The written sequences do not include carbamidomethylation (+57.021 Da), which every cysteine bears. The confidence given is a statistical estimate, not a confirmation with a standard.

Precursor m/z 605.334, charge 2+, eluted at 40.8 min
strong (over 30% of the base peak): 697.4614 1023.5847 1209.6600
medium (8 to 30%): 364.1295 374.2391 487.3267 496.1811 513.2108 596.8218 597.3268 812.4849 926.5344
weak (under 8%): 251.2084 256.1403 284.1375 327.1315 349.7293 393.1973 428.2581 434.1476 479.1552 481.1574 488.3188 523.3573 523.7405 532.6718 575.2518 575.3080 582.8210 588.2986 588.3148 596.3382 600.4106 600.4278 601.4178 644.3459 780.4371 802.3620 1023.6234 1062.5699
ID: WPNDPLLGGLK
Match probability: 99%
Other contenders: none
Mods: none
Calculated mass: 1208.6554 Da
Cleavages seen: 7 of 10
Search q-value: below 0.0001
Protein's organism: Caulobacter vibrioides
Order taken from the database: G8-K11
Peaks accounted for: 256.1403 is a2 | 284.1375 is b2 | 327.1315 is PND internal | 374.2391 is y4 | 487.3267 is y5 | 496.1811 is b4-NH3 | 513.2108 is b4 | 596.3382 is parent-H2O++ | 596.8218 is parent-NH3++ | 597.3268 is parent-NH3++ M+1 | 600.4106 is y6 | 697.4614 is y7 | 812.4849 is y8 | 926.5344 is y9 | 1023.5847 is y10 | 1209.6600 is parent

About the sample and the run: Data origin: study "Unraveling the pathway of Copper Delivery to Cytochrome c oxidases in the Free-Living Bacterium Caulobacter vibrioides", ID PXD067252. Sample origin: Caulobacter vibrioides NA1000. Proteins were subjected to digestion with trypsin. Spectra from timsTOF Pro.